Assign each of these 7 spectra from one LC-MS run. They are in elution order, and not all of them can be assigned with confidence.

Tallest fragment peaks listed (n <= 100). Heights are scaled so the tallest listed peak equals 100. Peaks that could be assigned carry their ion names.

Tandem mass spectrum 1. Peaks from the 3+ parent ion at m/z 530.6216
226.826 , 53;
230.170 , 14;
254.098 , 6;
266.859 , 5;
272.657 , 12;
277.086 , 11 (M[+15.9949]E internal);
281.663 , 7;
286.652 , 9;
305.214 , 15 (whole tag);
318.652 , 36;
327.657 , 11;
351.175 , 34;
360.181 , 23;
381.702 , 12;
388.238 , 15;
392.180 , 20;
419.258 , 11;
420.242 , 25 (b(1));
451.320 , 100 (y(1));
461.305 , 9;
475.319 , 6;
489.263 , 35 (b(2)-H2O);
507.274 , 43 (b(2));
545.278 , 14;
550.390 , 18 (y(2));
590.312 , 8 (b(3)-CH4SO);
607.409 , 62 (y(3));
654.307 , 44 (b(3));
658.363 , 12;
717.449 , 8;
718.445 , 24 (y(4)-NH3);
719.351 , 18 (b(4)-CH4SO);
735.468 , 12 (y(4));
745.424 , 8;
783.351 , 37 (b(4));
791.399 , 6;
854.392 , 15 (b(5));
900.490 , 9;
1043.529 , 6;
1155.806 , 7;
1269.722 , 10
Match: [+304.2071]-DSM[+15.9949]EAQGVK[+304.2071] at M+1 (firm)
Backbone bonds with an ion: 8 of 8; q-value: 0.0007; Order not shown by the fragments: none

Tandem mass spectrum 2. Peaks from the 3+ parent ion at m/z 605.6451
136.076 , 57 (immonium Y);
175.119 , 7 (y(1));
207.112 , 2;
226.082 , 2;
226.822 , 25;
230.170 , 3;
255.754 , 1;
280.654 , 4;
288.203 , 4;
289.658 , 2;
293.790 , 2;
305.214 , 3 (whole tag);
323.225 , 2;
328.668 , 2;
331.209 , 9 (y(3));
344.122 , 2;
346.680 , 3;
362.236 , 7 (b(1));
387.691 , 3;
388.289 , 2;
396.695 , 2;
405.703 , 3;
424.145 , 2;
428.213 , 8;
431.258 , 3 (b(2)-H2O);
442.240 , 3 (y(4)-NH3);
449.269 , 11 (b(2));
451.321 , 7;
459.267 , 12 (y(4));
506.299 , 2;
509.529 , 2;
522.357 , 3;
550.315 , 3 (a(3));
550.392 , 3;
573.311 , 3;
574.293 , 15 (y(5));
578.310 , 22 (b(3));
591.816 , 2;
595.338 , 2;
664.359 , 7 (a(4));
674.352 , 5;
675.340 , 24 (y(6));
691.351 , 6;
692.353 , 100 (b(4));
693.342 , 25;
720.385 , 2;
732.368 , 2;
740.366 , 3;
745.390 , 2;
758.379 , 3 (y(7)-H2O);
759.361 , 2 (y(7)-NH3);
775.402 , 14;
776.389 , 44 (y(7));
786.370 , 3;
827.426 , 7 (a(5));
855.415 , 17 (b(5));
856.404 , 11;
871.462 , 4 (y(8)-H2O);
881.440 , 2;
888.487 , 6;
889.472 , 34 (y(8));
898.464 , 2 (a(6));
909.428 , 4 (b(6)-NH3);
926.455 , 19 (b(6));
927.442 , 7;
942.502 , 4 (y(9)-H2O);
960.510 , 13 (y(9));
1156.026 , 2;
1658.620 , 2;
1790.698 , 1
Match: [+304.2071]-GSENYALTTN[+0.9840]QGVR (good)
Backbone bonds with an ion: 12 of 13; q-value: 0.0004; Order not shown by the fragments: G12-V13

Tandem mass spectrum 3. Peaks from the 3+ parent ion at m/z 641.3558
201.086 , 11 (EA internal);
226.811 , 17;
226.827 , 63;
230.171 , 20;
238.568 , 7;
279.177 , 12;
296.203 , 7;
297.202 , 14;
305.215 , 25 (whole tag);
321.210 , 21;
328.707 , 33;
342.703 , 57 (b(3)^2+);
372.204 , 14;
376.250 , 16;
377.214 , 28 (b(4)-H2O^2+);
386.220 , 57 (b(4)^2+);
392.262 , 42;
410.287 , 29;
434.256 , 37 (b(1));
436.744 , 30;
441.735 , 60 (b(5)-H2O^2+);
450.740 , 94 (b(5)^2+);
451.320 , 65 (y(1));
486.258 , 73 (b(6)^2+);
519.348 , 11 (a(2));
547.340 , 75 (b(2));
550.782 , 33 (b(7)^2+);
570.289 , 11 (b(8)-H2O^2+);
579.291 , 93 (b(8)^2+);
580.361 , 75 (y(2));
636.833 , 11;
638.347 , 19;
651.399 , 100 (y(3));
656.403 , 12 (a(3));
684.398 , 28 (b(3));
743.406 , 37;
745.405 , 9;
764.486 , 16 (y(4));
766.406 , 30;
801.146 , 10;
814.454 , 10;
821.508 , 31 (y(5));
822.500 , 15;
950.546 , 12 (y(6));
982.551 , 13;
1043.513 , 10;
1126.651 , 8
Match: [+304.2071]-ELHSEAEGLAEK[+304.2071] at M+1 (firm)
Backbone bonds with an ion: 11 of 11; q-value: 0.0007; Order not shown by the fragments: none

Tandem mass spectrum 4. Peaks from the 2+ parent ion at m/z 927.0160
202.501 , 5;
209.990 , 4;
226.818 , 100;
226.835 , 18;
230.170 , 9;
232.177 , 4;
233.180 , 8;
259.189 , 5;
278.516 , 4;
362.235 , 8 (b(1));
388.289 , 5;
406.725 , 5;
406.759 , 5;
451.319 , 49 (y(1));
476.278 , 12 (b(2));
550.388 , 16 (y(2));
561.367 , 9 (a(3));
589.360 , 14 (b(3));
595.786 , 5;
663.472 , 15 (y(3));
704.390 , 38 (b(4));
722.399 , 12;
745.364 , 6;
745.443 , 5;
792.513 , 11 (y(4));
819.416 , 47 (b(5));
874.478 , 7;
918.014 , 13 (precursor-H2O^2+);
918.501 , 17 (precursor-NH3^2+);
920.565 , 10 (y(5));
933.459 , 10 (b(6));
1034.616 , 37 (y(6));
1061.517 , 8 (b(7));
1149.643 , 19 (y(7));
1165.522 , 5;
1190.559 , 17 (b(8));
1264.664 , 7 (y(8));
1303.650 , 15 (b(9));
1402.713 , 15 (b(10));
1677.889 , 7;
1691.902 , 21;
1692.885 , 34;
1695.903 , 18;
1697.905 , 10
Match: [+304.2071]-GNLDN[+0.9840]NQELVK[+304.2071] (firm)
Backbone bonds with an ion: 10 of 10; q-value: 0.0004; Order not shown by the fragments: none

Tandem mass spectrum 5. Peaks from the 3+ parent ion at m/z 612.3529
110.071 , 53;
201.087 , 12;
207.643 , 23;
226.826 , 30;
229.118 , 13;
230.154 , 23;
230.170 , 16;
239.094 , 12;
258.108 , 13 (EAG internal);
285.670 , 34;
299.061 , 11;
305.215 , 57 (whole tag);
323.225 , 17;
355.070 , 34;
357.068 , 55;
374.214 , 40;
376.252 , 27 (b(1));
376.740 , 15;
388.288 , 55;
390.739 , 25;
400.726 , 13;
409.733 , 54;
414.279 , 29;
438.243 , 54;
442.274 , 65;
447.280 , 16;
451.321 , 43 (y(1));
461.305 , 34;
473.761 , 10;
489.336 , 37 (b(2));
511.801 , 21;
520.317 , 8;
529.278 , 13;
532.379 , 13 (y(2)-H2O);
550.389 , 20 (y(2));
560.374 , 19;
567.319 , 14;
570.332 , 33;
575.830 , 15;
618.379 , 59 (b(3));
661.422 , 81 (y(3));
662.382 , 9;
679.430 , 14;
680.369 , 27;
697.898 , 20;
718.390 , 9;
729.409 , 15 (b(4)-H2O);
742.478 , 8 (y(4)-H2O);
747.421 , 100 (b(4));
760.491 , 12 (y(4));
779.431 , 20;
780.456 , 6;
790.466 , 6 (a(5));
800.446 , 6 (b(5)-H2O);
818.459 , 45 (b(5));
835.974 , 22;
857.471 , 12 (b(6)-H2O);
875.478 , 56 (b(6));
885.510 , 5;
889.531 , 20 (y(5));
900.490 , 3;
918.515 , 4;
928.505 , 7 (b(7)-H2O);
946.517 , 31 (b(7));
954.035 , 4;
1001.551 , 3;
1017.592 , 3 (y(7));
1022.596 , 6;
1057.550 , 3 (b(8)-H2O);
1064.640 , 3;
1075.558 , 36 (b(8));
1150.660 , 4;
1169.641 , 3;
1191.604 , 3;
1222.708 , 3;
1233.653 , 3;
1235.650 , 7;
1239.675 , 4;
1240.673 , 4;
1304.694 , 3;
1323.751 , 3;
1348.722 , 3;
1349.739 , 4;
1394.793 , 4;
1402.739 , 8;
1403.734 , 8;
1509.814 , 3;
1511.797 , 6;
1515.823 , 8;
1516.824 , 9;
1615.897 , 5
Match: [+304.2071]-ALEEAGAEVE[-18.0106]VK[+304.2071] (good)
Backbone bonds with an ion: 11 of 11; Order not shown by the fragments: none

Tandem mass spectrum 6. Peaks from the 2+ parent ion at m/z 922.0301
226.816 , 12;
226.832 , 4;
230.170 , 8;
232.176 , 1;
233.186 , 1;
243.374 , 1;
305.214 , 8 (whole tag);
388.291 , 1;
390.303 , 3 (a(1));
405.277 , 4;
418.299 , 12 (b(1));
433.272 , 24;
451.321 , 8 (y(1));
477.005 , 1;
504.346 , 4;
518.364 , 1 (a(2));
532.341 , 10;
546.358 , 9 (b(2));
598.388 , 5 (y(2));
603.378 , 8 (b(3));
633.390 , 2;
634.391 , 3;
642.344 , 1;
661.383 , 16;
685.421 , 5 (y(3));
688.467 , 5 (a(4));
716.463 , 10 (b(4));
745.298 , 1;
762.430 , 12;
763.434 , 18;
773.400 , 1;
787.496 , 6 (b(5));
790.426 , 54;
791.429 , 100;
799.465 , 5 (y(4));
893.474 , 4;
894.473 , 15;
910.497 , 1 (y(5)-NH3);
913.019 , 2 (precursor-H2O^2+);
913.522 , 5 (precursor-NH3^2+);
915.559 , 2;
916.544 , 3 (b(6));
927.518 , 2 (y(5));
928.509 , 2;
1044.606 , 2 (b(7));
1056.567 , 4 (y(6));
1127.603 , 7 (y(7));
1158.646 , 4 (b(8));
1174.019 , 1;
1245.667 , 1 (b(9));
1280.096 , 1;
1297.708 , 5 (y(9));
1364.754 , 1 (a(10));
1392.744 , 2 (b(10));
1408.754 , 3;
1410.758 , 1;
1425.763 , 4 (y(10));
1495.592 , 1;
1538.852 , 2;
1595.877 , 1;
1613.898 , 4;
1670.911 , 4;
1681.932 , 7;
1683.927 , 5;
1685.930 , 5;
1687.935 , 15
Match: [+304.2071]-LQGIAQ[+0.9840]QNSFK[+304.2071] (fair); alternatively [+304.2071]-LQGIAQQ[+0.9840]NSFK[+304.2071] (speculative)
The peaks do not settle the modification site.

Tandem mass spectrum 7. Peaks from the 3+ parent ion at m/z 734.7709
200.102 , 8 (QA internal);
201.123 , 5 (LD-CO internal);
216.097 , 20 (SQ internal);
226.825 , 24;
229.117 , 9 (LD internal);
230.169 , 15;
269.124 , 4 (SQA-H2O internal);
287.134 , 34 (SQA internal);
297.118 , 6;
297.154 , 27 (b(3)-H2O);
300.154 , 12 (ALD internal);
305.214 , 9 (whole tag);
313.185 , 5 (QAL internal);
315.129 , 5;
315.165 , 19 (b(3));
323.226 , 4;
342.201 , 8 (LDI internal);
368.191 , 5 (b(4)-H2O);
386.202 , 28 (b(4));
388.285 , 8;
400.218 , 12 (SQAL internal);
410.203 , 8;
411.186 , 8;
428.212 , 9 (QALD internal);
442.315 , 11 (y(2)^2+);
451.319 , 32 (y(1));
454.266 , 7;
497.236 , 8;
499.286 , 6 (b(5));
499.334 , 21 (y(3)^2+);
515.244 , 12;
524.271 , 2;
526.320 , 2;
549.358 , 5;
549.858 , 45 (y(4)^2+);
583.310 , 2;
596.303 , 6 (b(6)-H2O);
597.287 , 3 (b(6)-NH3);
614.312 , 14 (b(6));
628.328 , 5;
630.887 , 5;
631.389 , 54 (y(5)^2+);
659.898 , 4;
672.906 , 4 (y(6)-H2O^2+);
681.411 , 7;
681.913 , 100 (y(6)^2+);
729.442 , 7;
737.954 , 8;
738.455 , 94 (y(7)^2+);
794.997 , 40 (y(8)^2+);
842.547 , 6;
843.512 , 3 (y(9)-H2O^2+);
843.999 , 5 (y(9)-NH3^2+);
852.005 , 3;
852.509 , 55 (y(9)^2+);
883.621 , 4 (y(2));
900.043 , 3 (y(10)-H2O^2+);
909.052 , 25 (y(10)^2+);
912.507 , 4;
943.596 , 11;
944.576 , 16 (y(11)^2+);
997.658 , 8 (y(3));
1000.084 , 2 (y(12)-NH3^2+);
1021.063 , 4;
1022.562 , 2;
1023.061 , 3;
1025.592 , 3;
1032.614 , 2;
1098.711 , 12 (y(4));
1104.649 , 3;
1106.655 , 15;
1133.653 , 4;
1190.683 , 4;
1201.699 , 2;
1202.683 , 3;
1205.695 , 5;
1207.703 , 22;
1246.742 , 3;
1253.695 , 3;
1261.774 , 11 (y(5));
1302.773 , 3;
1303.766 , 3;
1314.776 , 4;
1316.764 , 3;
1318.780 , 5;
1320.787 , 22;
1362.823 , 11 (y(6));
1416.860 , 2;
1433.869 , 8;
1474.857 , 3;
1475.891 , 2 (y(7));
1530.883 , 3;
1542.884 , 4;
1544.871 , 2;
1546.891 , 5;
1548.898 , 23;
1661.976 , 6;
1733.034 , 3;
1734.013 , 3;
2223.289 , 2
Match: VSQALDILTYTNK[+304.2071]K[+304.2071] (firm)
Backbone bonds with an ion: 11 of 13; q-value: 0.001; Order not shown by the fragments: V1-Q3

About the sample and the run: Proteins were proteolysed with trypsin. MS used: Orbitrap Fusion Lumos.